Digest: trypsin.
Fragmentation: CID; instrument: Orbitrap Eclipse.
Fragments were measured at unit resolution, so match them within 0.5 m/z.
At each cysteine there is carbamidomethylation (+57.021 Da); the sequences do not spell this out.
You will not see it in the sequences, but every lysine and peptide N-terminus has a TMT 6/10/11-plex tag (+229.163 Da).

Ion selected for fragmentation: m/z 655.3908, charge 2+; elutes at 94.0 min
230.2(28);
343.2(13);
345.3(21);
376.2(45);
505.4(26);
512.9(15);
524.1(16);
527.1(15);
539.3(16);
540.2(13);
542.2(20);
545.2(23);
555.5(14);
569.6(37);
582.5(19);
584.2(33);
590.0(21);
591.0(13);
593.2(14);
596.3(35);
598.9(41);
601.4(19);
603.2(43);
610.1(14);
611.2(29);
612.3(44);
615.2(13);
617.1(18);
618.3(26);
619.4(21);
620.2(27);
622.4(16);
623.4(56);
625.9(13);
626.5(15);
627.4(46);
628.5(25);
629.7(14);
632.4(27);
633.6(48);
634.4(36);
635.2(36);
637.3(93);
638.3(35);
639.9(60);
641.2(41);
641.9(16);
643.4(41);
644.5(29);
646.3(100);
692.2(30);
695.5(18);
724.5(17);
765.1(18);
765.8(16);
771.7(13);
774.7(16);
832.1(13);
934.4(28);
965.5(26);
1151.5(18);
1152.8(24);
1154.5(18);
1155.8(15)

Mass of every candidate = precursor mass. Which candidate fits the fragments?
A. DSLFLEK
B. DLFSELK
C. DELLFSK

Candidate A: DSLFLEK. Counting the matched b and y ions gives 9 for A, 6 for B and 5 for C.

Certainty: highly likely
Assignments: 345.3 -> b1, 376.2 -> y1, 505.4 -> y2, 527.1 -> b3-18, 545.2 -> b3, 618.3 -> y3, 646.3 -> parent-18^2, 692.2 -> b4, 934.4 -> b6, 965.5 -> y6